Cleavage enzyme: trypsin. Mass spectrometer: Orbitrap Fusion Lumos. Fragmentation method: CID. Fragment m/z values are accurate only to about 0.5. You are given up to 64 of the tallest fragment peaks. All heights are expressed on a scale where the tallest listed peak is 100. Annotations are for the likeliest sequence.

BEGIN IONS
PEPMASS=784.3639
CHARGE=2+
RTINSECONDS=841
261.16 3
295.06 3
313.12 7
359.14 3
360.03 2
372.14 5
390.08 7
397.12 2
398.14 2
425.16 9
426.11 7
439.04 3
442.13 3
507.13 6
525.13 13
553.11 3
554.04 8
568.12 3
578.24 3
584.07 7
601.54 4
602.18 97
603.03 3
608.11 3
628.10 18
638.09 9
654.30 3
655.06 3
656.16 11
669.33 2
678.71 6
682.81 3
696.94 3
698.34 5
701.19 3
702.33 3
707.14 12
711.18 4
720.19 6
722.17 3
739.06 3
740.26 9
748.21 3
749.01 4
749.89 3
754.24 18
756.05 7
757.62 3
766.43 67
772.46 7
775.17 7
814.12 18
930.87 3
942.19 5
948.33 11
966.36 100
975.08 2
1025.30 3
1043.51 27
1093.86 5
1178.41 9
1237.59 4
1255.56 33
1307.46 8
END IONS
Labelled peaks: {"261.16": "y2", "390.08": "y3", "602.18": "y5", "814.12": "y7", "1043.51": "y9", "1255.56": "y11", "628.10": "y11²⁺", "678.71": "y12²⁺", "707.14": "y13²⁺", "313.12": "b4", "525.13": "b6", "754.24": "b8", "966.36": "b10", "1178.41": "b12", "1307.46": "b13", "372.14": "y3-H2O", "1025.30": "y9-H2O", "295.06": "b4-H2O", "507.13": "b6-H2O", "608.11": "b7-H2O", "948.33": "b10-H2O", "603.03": "y5 isotope"}
Interpretation: GPGTPDTKPDPDENK - 99%
Mods: none
Theoretical neutral mass: 1566.7162 Da
Explained intensity: 62%
Cleavages seen: 8 of 14
Specificity: one end was not made by the enzyme
Order taken from the database: G1-P2, P5-D6, T7-K8, P9-D10, P11-D12, N14-K15